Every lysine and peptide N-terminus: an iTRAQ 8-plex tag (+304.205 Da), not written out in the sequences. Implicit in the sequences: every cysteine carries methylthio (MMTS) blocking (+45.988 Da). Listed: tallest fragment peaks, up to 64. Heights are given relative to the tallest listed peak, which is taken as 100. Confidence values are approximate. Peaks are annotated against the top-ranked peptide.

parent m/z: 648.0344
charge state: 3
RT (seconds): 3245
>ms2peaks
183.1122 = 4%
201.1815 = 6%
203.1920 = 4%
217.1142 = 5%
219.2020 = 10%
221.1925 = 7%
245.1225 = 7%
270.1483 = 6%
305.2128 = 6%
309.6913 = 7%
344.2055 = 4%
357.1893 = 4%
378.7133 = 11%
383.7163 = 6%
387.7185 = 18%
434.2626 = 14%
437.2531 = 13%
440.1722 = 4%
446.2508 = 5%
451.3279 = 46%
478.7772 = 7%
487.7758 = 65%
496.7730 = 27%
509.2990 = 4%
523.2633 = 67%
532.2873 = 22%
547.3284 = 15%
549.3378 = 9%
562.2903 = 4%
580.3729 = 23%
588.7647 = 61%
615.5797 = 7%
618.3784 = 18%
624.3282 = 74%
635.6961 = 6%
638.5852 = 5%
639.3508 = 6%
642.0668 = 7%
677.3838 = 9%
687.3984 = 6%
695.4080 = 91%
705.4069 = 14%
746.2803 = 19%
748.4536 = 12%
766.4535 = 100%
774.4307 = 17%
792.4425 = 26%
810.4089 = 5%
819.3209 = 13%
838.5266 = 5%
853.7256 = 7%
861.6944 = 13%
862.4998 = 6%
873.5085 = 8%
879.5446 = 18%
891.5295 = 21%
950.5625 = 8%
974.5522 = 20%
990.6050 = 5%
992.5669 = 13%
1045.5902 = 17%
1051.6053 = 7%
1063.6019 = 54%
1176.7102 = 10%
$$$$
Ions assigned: 451.3279 [y(1)]; 580.3729 [y(2)]; 695.4080 [y(3)]; 766.4535 [y(4)]; 383.7163 [y(4)^2]; 879.5446 [y(5)]; 950.5625 [y(6)]; 1051.6053 [y(7)]; 434.2626 [b(1)]; 547.3284 [b(2)]; 618.3784 [b(3)]; 705.4069 [b(4)]; 792.4425 [b(5)]; 891.5295 [b(6)]; 992.5669 [b(7)]; 1063.6019 [b(8)]; 1176.7102 [b(9)]; 677.3838 [y(3)-H2O]; 748.4536 [y(4)-H2O]; 862.4998 [y(5)-NH3]; 687.3984 [b(4)-H2O]; 774.4307 [b(5)-H2O]; 873.5085 [b(6)-H2O]; 974.5522 [b(7)-H2O]; 1045.5902 [b(8)-H2O]; 642.0668 [p-H2O^3]; 305.2128 [intact tag]
Sequence: EIASSVTAIAN(deam)EK
Chance of being right: 99%
Runners-up: none
Elemental formula: C70[13C]14H144N20[15N]2O29 | Intensity explained: 52% | Backbone bonds with an ion: 12 of 12 | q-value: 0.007

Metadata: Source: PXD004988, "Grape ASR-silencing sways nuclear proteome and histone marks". Sample origin: Vitis vinifera. Conditions of this sample: strain: 41B embryogenic cell line; material: nuclei of embryogenic suspension cells; medium: half-strength MS medium with glycerol, maltose and naphthoxyacetic acid; extract: NaCl fraction (nucleosolic proteins); itraq mix: wild type (4 channels) and VvMSA-RNAi (4 channels). Digest: trypsin. Run on LTQ Orbitrap Velos.